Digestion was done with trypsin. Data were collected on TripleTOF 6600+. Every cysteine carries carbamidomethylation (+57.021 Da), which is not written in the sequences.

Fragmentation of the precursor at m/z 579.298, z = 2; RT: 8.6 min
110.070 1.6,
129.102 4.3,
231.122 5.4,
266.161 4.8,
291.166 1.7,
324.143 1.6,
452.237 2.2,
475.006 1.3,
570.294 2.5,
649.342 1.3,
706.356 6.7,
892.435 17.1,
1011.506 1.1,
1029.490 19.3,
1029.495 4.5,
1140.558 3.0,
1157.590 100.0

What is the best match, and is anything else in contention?
KHWGGGIMGSK, probability 99%

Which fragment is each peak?
y3 291.17, y7 649.34, y8 706.36, y9 892.44, y10 1029.50, b2 266.16, b3 452.24, y1-H2O 129.10, prec-H2O++ 570.29, prec 1157.59, immonium H 110.07

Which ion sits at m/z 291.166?
m/z 291.166 is labelled y3, which refers to the last 3 residues (GSK), charge 1+.

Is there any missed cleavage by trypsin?
1 left uncut: after K1.